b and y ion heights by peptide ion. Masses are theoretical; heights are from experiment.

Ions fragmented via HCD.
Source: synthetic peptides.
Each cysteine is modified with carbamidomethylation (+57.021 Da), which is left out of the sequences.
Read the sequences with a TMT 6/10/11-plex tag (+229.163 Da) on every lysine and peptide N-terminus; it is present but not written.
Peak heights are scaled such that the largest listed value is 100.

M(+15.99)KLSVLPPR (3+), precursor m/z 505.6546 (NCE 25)
175.119 21 y1
367.735 11 b2(2+)
369.224 14 y3
377.206 6 b1
424.277 21 b3(2+)
467.793 16 b4(2+)
482.309 17 y4
517.328 31 b5(2+)
569.879 25 y8(2+)
573.870 100 b6(2+)
581.377 10 y5
622.396 13 b7(2+)
668.409 13 y6
670.922 7 b8(2+)
781.493 11 y7
1146.732 3 b6

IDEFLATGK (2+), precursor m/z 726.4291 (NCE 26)
343.254 52 b1
376.276 16 y1
433.297 40 y2
458.281 100 b2
534.345 56 y3
587.324 52 b3
605.382 70 y4
718.466 40 y5
734.392 40 b4
847.476 55 b5
865.534 43 y6
918.513 45 b6
994.577 75 y7
1019.561 22 b7
1076.583 9 b8
1109.604 54 y8

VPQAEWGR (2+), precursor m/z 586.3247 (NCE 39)
175.119 29 y1
232.140 7 y2
329.239 100 b1
418.220 43 y3
422.209 5 y7(2+)
426.291 2 b2
547.262 4 y4
554.350 11 b3
618.299 10 y5
625.387 11 b4
746.358 5 y6
754.430 23 b5
843.411 98 y7
940.509 1 b6
997.530 3 b7

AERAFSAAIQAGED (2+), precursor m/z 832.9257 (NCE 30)
134.045 2 y1
263.087 5 y2
301.207 6 b1
320.109 4 y3
391.146 10 y4
430.250 4 b2
481.766 5 b7(2+)
517.285 22 b8(2+)
519.205 10 y5
573.827 27 b9(2+)
586.351 2 b3
637.856 100 b10(2+)
657.388 2 b4
673.375 48 b11(2+)
701.886 31 b12(2+)
766.407 42 b13(2+)
804.457 4 b5
891.489 2 b6
962.526 6 b7
1033.563 16 b8
1146.647 20 b9
1235.601 2 y12
1274.705 11 b10
1345.743 3 b11
1402.764 3 b12

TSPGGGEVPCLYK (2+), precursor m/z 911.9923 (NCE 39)
331.218 67 b1
376.276 64 y1
418.250 59 b2
539.339 39 y2
572.324 9 b4
629.346 9 b5
652.423 20 y3
686.367 22 b6
812.454 12 y4
815.410 100 b7
909.507 90 y5
914.478 30 b8
1008.575 8 y6
1137.618 2 y7
1171.562 6 b10
1194.639 2 y8
1251.661 2 y9
1284.646 3 b11
1308.682 2 y10
1405.735 6 y11
1492.767 2 y12

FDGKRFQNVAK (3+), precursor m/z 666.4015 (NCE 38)
376.276 79 y1
377.239 15 b1
447.313 45 y2
492.266 87 b2
531.827 19 b5(2+)
546.381 19 y3
669.390 11 b7(2+)
726.412 26 b8(2+)
753.469 100 y9(2+)
775.946 21 b9(2+)
788.483 13 y5
810.983 28 y10(2+)
811.464 23 b10(2+)
935.551 23 y6

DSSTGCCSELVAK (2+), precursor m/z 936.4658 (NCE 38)
345.197 77 b1
376.276 81 y1
432.229 26 b2
447.313 100 y2
519.261 32 b3
546.381 39 y3
620.309 19 b4
659.465 23 y4
677.330 16 b5
788.508 10 y5
837.361 16 b6
875.540 13 y6
997.392 10 b7
1035.571 6 y7
1084.424 10 b8
1213.466 16 b9
1326.550 6 b10

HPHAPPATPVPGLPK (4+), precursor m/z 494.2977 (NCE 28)
237.168 40 y2(2+)
293.710 2 y3(2+)
301.174 1 b3(2+)
336.693 3 b4(2+)
346.861 1 b8(3+)
370.747 36 y5(2+)
376.276 11 y1
385.219 6 b5(2+)
444.586 1 b11(3+)
463.593 1 b12(3+)
469.264 9 b7(2+)
473.328 100 y2
519.788 31 b8(2+)
568.314 6 b9(2+)
586.413 2 y3
601.341 4 b3
617.848 42 b10(2+)
643.434 6 y4
672.378 14 b4
694.885 19 b12(2+)
740.487 16 y5
751.427 2 b13(2+)
1038.568 1 b8